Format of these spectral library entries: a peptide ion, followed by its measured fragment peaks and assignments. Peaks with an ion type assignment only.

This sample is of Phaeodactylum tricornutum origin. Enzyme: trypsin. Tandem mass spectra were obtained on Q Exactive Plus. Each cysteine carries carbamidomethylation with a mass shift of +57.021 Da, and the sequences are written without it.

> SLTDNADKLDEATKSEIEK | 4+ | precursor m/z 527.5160
147.113 / 15% (y1)
155.082 / 4% (int(AT-H2O))
173.093 / 10% (int(AT))
173.129 / 100% (a2)
189.087 / 8% (int(TD-CO))
201.087 / 8% (int(EA))
201.123 / 12% (b2)
215.139 / 4% (int(LT))
217.082 / 14% (int(TD))
258.145 / 8% (y2-H2O)
276.155 / 6% (y2)
331.125 / 4% (int(TDN))
389.240 / 4% (y3)
453.252 / 4% (y8²⁺)
564.289 / 4% (y15³⁺)
605.314 / 15% (y5)
611.305 / 5% (b17³⁺)
631.827 / 3% (y11²⁺)
636.312 / 7% (y17³⁺)
695.877 / 5% (y12²⁺)
733.414 / 6% (y6)
753.388 / 6% (y13²⁺)
834.459 / 6% (y7)
845.931 / 5% (y15²⁺)
905.497 / 4% (y8)
1149.566 / 6% (y10)
1262.648 / 4% (y11)
Assignment confidence: high

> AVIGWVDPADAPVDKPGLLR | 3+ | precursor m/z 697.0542
159.091 / 55% (Imm-W)
169.097 / 11% (int(PA))
171.112 / 57% (b2)
175.118 / 11% (y1)
216.112 / 16% (int(GW-CO))
244.107 / 57% (int(GW))
284.123 / 41% (int(DPA))
341.217 / 11% (b4)
343.175 / 8% (int(GWV))
355.160 / 25% (int(PADA))
357.191 / 18% (int(IGW))
399.149 / 18% (int(DPAD))
440.247 / 7% (int(PVDK))
458.202 / 6% (int(GWVD))
497.804 / 23% (y9²⁺)
533.323 / 28% (y10²⁺)
555.359 / 44% (y5)
590.836 / 10% (y11²⁺)
626.364 / 7% (b6)
674.880 / 100% (y13²⁺)
683.454 / 60% (y6)
732.393 / 27% (y14²⁺)
781.927 / 13% (y15²⁺)
798.480 / 16% (y7)
897.548 / 8% (y8)
903.478 / 10% (y17²⁺)
994.601 / 95% (y9)
1065.638 / 35% (y10)
1180.665 / 20% (y11)
1251.704 / 9% (y12)
1348.753 / 35% (y13)
1463.780 / 13% (y14)
Assignment confidence: high

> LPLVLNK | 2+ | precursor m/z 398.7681
70.066 / 84% (Imm-P)
72.081 / 29% (Imm-V)
84.081 / 11% (Imm-K-NH3)
86.097 / 100% (Imm-L/I)
129.102 / 21% (y1-H2O)
130.086 / 5% (y1-NH3)
147.112 / 9% (y1)
183.148 / 30% (a2)
185.164 / 5% (int(LV-CO))
211.143 / 22% (b2)
213.159 / 7% (int(LV))
228.133 / 3% (int(LN))
244.128 / 4% (y2-NH3)
261.155 / 18% (y2)
310.211 / 11% (int(PLV))
342.224 / 33% (y6²⁺)
374.238 / 12% (y3)
423.295 / 3% (b4)
473.306 / 17% (y4)
586.389 / 14% (y5)
683.441 / 7% (y6)
Assignment confidence: high